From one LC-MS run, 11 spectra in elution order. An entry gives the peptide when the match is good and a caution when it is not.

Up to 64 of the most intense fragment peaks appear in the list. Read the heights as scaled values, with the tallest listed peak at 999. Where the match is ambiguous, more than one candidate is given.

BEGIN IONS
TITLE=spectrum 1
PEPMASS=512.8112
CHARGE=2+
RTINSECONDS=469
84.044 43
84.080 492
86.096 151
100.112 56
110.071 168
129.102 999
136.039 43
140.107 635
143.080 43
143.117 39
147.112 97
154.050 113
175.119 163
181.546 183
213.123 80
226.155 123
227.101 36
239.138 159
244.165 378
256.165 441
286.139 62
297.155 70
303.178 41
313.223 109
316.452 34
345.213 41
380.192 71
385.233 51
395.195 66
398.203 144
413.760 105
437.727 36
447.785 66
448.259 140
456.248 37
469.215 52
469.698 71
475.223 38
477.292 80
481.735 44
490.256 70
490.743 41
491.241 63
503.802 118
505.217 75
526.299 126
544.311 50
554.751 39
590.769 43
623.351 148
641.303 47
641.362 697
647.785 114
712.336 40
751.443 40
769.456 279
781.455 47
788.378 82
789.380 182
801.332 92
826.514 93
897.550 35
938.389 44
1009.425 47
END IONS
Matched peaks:
imm. K-NH3: 84.080
y1-H2O: 129.102
y1: 147.112
y2-H2O: 226.155
b2-NH3: 239.138
y2: 244.165
b2: 256.165
int PAGA: 297.155
y3: 345.213
y8^2+: 385.233
int PAGAT: 398.203
y5-NH3: 456.248
y9^2+: 477.292
parent-H2O^2+: 503.802
y6-H2O: 526.299
y6: 544.311
y7-H2O: 623.351
y7: 641.362
y8-H2O: 751.443
y8: 769.456
b8: 781.455
Candidate peptides:
1) AK(prop)KPAGATPK: probable
Mass error: +0.2 ppm | Cleavages seen: 7 of 9 | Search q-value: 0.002 | From protein: Histone H1.5 (H1-5, P16401) | Position in protein: 131-140 | Measured neutral mass: 1023.608 Da

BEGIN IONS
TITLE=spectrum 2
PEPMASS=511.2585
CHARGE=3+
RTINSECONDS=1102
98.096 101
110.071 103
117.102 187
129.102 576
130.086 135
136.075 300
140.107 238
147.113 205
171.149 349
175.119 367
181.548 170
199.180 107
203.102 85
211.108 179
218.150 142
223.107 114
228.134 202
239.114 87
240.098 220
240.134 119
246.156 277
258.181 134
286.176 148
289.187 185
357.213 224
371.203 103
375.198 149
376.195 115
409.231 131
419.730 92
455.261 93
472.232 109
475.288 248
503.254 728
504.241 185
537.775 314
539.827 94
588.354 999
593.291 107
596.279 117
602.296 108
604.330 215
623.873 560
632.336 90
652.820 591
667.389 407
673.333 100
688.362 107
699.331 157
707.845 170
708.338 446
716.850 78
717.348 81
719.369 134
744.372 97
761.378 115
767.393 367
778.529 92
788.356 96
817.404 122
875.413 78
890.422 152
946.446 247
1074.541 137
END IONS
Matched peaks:
y1: 175.119
b2-NH3: 211.108
b2: 228.134
y2: 246.156
y3: 375.198
y4: 504.241
y8^2+: 537.775
y9-H2O^2+: 593.291
y9^2+: 602.296
y5: 632.336
y10^2+: 652.820
y11-H2O^2+: 707.845
y11-NH3^2+: 708.338
y11^2+: 716.850
y11^2+ isotope: 717.348
y6: 761.378
y7: 890.422
y8: 1074.541
Candidate peptides:
1) VQTEK(prop)EEKEEAR: possible
2) VQTEKEEK(prop)EEAR: possible
From protein: Pre-mRNA-processing factor 40 homolog A (PRPF40A, O75400) | Position in protein: 446-457 | Measured neutral mass: 1530.754 Da

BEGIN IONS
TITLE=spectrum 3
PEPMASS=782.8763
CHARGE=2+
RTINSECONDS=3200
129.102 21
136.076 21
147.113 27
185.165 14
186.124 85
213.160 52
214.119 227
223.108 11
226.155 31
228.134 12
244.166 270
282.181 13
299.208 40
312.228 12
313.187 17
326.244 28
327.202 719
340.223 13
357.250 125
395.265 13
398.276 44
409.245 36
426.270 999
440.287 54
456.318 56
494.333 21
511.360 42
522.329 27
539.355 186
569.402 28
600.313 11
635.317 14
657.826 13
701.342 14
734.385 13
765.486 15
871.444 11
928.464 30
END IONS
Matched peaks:
y1-H2O: 129.102
imm. Y: 136.076
y1: 147.113
a2: 223.108
y11^2+: 600.313
y5: 635.317
y12^2+: 657.826
y13^2+: 701.342
y6: 734.385
y7: 871.444
y8: 928.464
Candidate peptides:
1) YSN(deam)SALGHVNC(cam)TIK: probable
Mass error: +1.9 ppm | Cleavages seen: 8 of 13 | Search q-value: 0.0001 | From protein: Reticulon-4 (RTN4, Q9NQC3) | Position in protein: 1091-1104 | Measured neutral mass: 1563.738 Da

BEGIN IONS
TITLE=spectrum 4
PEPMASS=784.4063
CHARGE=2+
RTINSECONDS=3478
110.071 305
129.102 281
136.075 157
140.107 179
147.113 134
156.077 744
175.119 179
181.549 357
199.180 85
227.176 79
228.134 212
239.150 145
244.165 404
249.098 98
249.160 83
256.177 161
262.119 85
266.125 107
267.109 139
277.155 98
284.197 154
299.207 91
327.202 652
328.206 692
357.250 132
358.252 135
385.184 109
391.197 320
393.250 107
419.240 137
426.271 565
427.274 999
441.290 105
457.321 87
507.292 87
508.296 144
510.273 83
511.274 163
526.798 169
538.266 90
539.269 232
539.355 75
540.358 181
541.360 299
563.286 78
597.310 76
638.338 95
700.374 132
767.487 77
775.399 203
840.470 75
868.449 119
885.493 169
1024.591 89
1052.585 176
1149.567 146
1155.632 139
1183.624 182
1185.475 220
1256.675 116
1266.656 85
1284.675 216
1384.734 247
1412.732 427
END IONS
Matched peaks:
imm. H: 110.071
imm. Y: 136.075
y1: 156.077
b2-NH3: 239.150
b2: 256.177
y2-H2O: 266.125
y2-NH3: 267.109
y3: 385.184
b3: 419.240
b9^2+: 526.798
b6: 700.374
parent-H2O^2+: 775.399
a9: 1024.591
b9: 1052.585
y10: 1149.567
a10: 1155.632
b10: 1183.624
a11: 1256.675
b11-H2O: 1266.656
b11: 1284.675
a12: 1384.734
b12: 1412.732
Candidate peptides:
1) VRYPPSPAK(prop)MTQH: probable
Mass error: +0.2 ppm | Cleavages seen: 7 of 12 | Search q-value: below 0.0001 | From protein: Aldehyde dehydrogenase, dimeric NADP-preferring (ALDH3A1, P30838) | Position in protein: 441-453 | Measured neutral mass: 1566.798 Da

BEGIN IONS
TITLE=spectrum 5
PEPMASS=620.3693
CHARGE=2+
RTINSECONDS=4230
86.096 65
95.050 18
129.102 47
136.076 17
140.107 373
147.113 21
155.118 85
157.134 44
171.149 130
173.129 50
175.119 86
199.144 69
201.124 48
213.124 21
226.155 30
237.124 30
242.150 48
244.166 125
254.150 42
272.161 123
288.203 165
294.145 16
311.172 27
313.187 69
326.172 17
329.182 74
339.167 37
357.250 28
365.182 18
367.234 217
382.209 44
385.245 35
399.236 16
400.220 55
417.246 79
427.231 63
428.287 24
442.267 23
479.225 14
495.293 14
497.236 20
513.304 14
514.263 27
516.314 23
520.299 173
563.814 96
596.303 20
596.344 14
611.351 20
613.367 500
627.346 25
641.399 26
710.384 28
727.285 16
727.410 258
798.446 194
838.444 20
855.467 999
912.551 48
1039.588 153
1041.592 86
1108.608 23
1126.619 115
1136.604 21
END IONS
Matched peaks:
imm. L/I: 86.096
y1-H2O: 129.102
y1: 147.113
a2: 171.149
b2: 199.144
y2-H2O: 226.155
y2: 244.166
y3: 357.250
y4: 428.287
y6: 641.399
y8: 912.551
y9: 1041.592
Candidate peptides:
1) VVESK(prop)NVALPK: possible
Measured neutral mass: 1238.724 Da

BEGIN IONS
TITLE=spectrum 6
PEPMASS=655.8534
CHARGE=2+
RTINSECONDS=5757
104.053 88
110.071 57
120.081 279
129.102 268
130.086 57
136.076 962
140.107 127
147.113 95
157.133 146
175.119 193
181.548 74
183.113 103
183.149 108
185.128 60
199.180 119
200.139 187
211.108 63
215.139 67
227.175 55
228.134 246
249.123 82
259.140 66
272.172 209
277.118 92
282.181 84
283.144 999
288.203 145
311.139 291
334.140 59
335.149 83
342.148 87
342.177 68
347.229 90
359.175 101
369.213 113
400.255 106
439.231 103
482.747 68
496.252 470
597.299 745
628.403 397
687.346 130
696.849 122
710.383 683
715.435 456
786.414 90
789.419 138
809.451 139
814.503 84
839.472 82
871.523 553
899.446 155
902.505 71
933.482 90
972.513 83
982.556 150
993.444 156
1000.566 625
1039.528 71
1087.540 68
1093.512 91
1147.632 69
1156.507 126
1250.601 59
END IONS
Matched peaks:
imm. F: 120.081
y1-H2O: 129.102
y1-NH3: 130.086
imm. Y: 136.076
y1: 147.113
int FE-CO: 249.123
int FE: 277.118
int PK(prop): 282.181
a2: 283.144
b2: 311.139
int FEG: 334.140
y3: 347.229
int SPK(prop): 369.213
b8^2+: 482.747
y5: 628.403
y6: 715.435
y7: 814.503
y8: 871.523
y9-H2O: 982.556
y9: 1000.566
y10: 1147.632
Candidate peptides:
1) YFEGVSPK(prop)SLK: probable
Mass error: +0.3 ppm | Cleavages seen: 8 of 10 | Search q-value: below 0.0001 | From protein: DNA-dependent protein kinase catalytic subunit (PRKDC, P78527) | Position in protein: 682-692 | Measured neutral mass: 1309.692 Da

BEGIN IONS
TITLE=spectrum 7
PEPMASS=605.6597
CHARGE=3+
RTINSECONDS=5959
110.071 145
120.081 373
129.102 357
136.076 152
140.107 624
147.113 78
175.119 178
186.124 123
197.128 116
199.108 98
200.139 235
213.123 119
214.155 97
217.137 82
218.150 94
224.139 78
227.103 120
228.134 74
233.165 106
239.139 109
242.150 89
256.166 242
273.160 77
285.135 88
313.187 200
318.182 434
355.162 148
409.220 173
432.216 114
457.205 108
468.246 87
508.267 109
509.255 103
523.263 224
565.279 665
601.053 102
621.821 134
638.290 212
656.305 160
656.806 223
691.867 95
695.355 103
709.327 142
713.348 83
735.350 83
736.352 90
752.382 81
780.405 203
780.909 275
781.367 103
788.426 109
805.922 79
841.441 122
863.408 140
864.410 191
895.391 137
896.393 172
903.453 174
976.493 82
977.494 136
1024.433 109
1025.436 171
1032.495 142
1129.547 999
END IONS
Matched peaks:
imm. F: 120.081
y1-H2O: 129.102
y1: 147.113
b2-NH3: 239.139
b2: 256.166
b3: 313.187
int GLF: 318.182
y9^2+: 565.279
y10^2+: 621.821
y11^2+: 695.355
y13^2+: 780.405
y13^2+ isotope: 780.909
y6: 788.426
y7: 903.453
y8: 1032.495
y9: 1129.547
Candidate peptides:
1) AK(prop)GLFLPEDENLREK: probable
Mass error: -0.1 ppm | Cleavages seen: 9 of 14 | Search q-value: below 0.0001 | From protein: Aspartyl/asparaginyl beta-hydroxylase (ASPH, Q12797) | Position in protein: 608-622 | Measured neutral mass: 1813.957 Da

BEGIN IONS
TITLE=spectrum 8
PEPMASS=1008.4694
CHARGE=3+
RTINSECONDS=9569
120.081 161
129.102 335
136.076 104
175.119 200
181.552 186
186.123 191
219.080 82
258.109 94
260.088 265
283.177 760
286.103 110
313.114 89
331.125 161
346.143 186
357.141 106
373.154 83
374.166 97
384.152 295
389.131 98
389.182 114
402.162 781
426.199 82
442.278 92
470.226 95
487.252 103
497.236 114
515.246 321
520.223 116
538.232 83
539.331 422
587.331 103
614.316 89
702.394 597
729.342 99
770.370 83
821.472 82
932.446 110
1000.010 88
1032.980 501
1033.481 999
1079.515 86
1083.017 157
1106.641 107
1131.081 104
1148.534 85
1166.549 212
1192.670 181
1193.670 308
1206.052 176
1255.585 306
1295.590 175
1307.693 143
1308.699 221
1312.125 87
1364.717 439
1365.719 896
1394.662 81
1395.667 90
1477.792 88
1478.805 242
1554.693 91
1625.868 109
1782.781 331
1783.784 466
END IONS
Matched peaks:
imm. F: 120.081
imm. Y: 136.076
y1: 175.119
int DAA: 258.109
b3: 260.088
int PGK: 283.177
b4-H2O: 313.114
b4: 331.125
int VDM: 346.143
a5: 374.166
b5-H2O: 384.152
int PMC(cam): 389.131
b5: 402.162
y4: 442.278
a6: 487.252
b6-H2O: 497.236
b6: 515.246
y5: 539.331
b7: 614.316
y6: 702.394
b8: 729.342
y8: 932.446
y18^2+: 1032.980
y18^2+ isotope: 1033.481
y9: 1079.515
y10-H2O: 1148.534
y10: 1166.549
y11: 1295.590
y12: 1394.662
y12 isotope: 1395.667
y13: 1554.693
y15: 1782.781
y15 isotope: 1783.784
Candidate peptides:
1) SGDAAIVDMVPGKPMC(cam)VESFS(fo)DYPPLGR: probable
Mass error: -0.4 ppm | Cleavages seen: 18 of 27 | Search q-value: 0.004 | Measured neutral mass: 3022.386 Da

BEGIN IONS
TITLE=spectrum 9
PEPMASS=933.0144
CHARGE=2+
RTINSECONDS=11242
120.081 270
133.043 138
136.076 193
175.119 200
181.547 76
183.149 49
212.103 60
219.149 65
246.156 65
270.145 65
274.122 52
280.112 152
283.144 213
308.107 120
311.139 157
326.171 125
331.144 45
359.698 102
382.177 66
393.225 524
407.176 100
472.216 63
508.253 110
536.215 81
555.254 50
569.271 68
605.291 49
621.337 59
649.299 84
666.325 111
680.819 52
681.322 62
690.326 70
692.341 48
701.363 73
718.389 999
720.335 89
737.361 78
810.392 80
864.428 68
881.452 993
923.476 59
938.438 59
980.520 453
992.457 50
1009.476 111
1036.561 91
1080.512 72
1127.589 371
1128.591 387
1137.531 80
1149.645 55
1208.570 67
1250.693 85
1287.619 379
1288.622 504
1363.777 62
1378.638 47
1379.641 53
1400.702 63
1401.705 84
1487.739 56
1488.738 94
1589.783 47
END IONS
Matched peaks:
imm. C(cam): 133.043
imm. Y: 136.076
y1: 175.119
b3-H2O: 270.145
y5: 810.392
y6: 923.476
y7: 1036.561
y8: 1149.645
y9: 1250.693
y10: 1363.777
Candidate peptides:
1) LSSDVLTLLIK(prop)QYC(cam)R: unlikely
Measured neutral mass: 1864.014 Da

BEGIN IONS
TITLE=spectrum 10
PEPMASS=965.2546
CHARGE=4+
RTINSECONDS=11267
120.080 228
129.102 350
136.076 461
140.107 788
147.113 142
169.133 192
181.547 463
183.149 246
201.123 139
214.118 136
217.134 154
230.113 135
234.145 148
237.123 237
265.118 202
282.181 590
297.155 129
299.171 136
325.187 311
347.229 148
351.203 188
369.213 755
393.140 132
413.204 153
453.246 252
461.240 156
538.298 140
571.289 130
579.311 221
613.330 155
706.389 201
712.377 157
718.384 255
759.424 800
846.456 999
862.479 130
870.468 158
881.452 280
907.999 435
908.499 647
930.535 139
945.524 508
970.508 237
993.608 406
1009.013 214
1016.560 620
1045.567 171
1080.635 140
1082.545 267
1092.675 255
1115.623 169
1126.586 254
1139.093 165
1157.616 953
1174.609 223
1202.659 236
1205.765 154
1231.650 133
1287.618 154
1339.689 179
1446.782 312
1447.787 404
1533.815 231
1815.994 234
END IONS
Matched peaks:
imm. F: 120.080
y1-H2O: 129.102
imm. Y: 136.076
y1: 147.113
y2: 234.145
a2: 237.123
b2: 265.118
int PVQ: 325.187
y3: 347.229
int PK(prop)S-H2O: 351.203
int PK(prop)S: 369.213
int YGGD: 393.140
int PSLD: 413.204
int PVQQ: 453.246
b4: 461.240
b5-H2O: 571.289
int PK(prop)SPF: 613.330
y7: 759.424
y8: 846.456
y17^2+: 907.999
y17^2+ isotope: 908.499
y9: 945.524
y10: 1016.560
y11: 1115.623
b11: 1126.586
y12: 1202.659
b13: 1339.689
y14: 1446.782
y14 isotope: 1447.787
y15: 1533.815
Candidate peptides:
1) YTPVQQGPVGVNVTYGGDPIPK(prop)SPFSVAVSPSLDLSK isolated at M+1: possible
Measured neutral mass: 3856.989 Da (M+1 peak)

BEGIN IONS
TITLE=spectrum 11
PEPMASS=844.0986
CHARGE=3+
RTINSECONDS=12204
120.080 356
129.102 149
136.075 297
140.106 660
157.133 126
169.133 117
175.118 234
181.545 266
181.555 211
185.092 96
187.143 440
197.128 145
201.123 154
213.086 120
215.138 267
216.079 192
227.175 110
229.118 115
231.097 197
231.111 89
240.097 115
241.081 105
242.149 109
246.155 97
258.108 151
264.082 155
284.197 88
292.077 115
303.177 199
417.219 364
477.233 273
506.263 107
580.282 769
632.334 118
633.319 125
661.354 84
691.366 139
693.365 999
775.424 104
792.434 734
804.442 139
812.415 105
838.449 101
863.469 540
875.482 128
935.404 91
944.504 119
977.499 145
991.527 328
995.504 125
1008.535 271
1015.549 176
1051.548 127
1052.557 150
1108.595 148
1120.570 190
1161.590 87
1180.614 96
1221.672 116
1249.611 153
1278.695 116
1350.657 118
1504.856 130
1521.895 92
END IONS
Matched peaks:
imm. F: 120.080
imm. Y: 136.075
y1: 175.118
a2: 187.143
b2-H2O: 197.128
int TE-H2O: 213.086
b2: 215.138
int TE: 231.097
int EQ-H2O: 240.097
int EQ: 258.108
int AVL: 284.197
y2: 303.177
y3: 417.219
int YEK(prop): 477.233
y4: 580.282
b11-H2O^2+: 632.334
b5: 691.366
y5: 693.365
y6: 792.434
b6: 804.442
y7: 863.469
b7: 875.482
b8-H2O: 944.504
y8: 991.527
b9-H2O: 1015.549
y9: 1120.570
b10: 1180.614
y10: 1249.611
y11: 1350.657
Candidate peptides:
1) TIYEK(prop)LASAFTEEQAVLYNQR: probable
Mass error: -0.5 ppm | Cleavages seen: 15 of 20 | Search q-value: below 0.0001 | From protein: Signal recognition particle subunit SRP68 (SRP68, Q9UHB9) | Position in protein: 216-236 | Measured neutral mass: 2529.274 Da

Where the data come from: Organisms in this study: Escherichia coli and Homo sapiens. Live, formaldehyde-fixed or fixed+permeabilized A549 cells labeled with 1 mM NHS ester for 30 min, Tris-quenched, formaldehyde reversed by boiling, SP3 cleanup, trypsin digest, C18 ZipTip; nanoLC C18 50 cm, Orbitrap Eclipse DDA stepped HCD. The peptides result from digestion with trypsin. Instrument and fragmentation method: Orbitrap Eclipse, HCD.